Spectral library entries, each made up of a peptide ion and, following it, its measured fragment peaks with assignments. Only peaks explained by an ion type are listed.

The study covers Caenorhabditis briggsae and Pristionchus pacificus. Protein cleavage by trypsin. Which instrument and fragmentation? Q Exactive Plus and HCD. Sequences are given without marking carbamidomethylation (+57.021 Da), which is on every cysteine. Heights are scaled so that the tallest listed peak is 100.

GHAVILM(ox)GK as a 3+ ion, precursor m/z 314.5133
	72.082=6 (immonium V)
	84.082=7 (immonium K-NH3)
	86.097=100 (immonium L/I)
	129.103=7 (y1-H2O)
	130.087=2 (y1-NH3)
	147.113=5 (y1)
	185.165=2 (int. VI-CO)
	186.124=2 (y2-H2O)
	195.088=9 (b2)
	204.134=11 (y2)
	213.160=3 (int. VI)
	232.631=4 (y4++)
	261.126=2 (int. LM(ox))
	266.125=29 (b3)
	287.171=9 (y3-CH4SO)
	337.198=4 (a4)
	351.170=15 (y3)
	365.193=25 (b4)
	400.257=9 (y4-CH4SO)
	450.281=2 (a5)
	464.255=14 (y4)
	478.278=7 (b5)
Conf.: 99%

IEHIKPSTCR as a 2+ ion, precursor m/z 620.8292
	86.097=6 (immonium L/I)
	110.072=21 (immonium H)
	175.119=8 (y1)
	215.139=5 (a2)
	223.156=8 (int. HI-CO)
	243.135=3 (b2)
	251.150=15 (int. HI)
	267.109=4 (int. EH)
	362.183=5 (b3-H2O)
	379.247=3 (int. HIK)
	380.193=68 (b3)
	465.284=7 (a4)
	491.254=2 (y8-NH3++)
	493.277=29 (b4)
	499.764=100 (y8++)
	523.229=2 (y4)
	555.283=3 (y9-H2O++)
	564.285=19 (y9++)
	748.378=53 (y6)
	861.461=25 (y7)
	998.512=6 (y8)
Conf.: 98%

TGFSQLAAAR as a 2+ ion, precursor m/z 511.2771
	74.061=13 (a1)
	86.097=29 (immonium L/I)
	101.072=6 (immonium Q)
	120.081=100 (immonium F)
	131.082=6 (a2)
	159.077=22 (b2)
	175.119=12 (y1)
	216.098=5 (int. SQ)
	235.107=7 (int. FS)
	246.157=5 (y2)
	306.145=13 (b3)
	317.193=14 (y3)
	388.230=34 (y4)
	501.315=29 (y5)
	629.374=20 (y6)
	716.406=50 (y7)
	863.478=10 (y8)
Conf.: 99%

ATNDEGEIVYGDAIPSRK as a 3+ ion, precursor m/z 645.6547
	136.076=35 (immonium Y)
	145.097=37 (a2)
	155.082=8 (b2-H2O)
	173.092=36 (b2)
	216.098=8 (int. TN)
	230.078=14 (int. ND)
	244.153=9 (y4++)
	269.125=6 (b3-H2O)
	300.156=9 (int. GEI)
	331.126=6 (int. TND)
	336.119=8 (int. YGD)
	359.118=6 (int. NDE)
	402.162=7 (b4)
	422.239=5 (y8++)
	487.300=100 (y4)
	503.770=20 (y9++)
	553.305=14 (y10++)
	600.384=12 (y5)
	609.846=17 (y11++)
	671.421=18 (y6)
	674.368=7 (y12++)
	702.879=42 (y13++)
	758.399=7 (y14-H2O++)
	767.401=21 (y14++)
	786.450=11 (y7)
	824.912=26 (y15++)
	830.351=6 (b8)
	843.470=42 (y8)
	873.424=8 (y16-NH3++)
	881.935=49 (y16++)
	911.409=5 (b9-H2O)
	929.424=7 (b9)
	1006.533=43 (y9)
	1105.601=20 (y10)
	1218.688=5 (y11)
Conf.: 99%